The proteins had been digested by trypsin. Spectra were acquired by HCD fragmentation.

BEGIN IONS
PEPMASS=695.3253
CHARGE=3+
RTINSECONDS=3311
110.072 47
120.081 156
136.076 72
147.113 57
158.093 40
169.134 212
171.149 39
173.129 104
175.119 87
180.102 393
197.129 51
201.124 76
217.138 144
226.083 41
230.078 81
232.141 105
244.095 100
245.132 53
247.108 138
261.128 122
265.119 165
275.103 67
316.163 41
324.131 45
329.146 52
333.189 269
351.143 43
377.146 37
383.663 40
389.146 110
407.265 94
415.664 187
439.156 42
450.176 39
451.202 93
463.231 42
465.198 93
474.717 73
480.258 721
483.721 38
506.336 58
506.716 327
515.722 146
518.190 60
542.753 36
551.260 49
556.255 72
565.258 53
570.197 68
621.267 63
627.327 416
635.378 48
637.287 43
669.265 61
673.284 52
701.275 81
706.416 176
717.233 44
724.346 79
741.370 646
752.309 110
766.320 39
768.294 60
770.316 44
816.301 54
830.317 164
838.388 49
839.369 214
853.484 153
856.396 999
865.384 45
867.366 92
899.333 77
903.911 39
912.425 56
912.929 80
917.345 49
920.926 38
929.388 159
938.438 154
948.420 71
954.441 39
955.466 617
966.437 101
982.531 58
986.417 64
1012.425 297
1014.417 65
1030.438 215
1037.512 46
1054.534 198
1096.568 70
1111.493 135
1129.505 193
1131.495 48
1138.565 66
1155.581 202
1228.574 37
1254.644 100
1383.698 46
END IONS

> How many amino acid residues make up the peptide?
A total of 18 residues.

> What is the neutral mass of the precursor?
2082.954 Da, calculated as (m/z − 1.00728) × 3.

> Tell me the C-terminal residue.
Arginine, i.e. R.

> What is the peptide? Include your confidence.
LM[+15.9949]MDGHEVTVVDNFFTGR, high

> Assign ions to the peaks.
856.396 = y7+, 480.258 = y4+, 741.370 = y6+, 955.466 = y8+, 627.327 = y5+, 506.716 = b9-H2O++, 1012.425 = b9-H2O+, 333.189 = y3+, 1030.438 = b9+, 839.369 = y7-NH3+, 1155.581 = y10+, 1054.534 = y9+, 1129.505 = b10+, 415.664 = b7++, 830.317 = b7+, 929.388 = b8+, 120.081 = Imm-F, 938.438 = y8-NH3+, 515.722 = b9++, 1111.493 = b10-H2O+, 261.128 = b2+, 232.141 = y2+, 173.129 = int(VT-CO), 966.437 = b9-CH4SO+, 1254.644 = y11+, 465.198 = b8++, 175.119 = y1+, 230.078 = int(DN), 701.275 = b6+, 912.929 = y16++ isotope, 724.346 = y6-NH3+, 201.124 = int(VT), 556.255 = b10-H2O++, 1138.565 = y10-NH3+, 912.425 = y16++, 565.258 = b10++, 673.284 = a6+, 329.146 = int(VDN), 197.129 = b2-CH4SO+, 838.388 = y7-H2O+, 110.072 = Imm-H, 1383.698 = y12+, 1037.512 = y9-NH3+, 865.384 = b8-CH4SO+, 324.131 = int(GHE), 351.143 = b6++, 439.156 = int(DGHE), 463.231 = y4-NH3+, 316.163 = y3-NH3+, 158.093 = y1-NH3+, 766.320 = b7-CH4SO+, 903.911 = y16-NH3++, 1228.574 = b11+, 377.146 = int(DNF)

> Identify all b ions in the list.
b2, b6, b7, b8, b9, b10 and b11.

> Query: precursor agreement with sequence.
With a calculated m/z of 695.3240, the error comes to +1.8 ppm.